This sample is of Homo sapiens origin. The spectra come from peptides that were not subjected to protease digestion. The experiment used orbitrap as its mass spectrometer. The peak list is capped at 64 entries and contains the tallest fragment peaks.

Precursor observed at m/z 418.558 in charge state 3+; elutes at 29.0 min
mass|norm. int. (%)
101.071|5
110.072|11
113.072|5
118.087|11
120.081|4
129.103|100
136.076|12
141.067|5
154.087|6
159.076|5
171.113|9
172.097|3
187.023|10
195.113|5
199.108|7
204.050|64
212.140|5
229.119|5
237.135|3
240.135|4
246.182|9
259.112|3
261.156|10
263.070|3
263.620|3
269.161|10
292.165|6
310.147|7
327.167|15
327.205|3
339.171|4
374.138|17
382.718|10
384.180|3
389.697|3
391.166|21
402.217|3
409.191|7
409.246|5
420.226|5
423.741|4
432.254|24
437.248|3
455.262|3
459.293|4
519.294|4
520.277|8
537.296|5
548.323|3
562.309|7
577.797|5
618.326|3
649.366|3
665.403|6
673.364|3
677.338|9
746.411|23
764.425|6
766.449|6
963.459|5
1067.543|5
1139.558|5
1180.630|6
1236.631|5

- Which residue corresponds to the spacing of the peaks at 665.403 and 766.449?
  The gap amounts to 101.046; the matching residue is threonine (T) at residue mass 101.048.

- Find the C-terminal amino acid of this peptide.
  V, valine.

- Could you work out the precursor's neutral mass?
  The calculation (m/z − 1.00728) × 3 returns 1252.652 Da.

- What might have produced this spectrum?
  KM(ox)DPTKQYKV
Match confidence: confident

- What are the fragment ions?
  101.071 imm(Q); 118.087 y1; 136.076 imm(Y); 212.140 b2-CH4SO; 246.182 y2; 259.112 b2-NH3; 327.167 b3-CH4SO; 327.205 internal PTK; 374.138 b3-NH3; 391.166 b3; 409.246 y3; 420.226 internal KQY; 423.741 y7-NH3²⁺; 432.254 y7²⁺; 455.262 internal PTKQ; 519.294 y4-H2O; 520.277 y4-NH3; 548.323 internal KQYK; 618.326 internal PTKQY; 665.403 y5; 766.449 y6

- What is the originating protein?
  Unconventional myosin-Id (MYO1D, O94832), residues 886 to 895.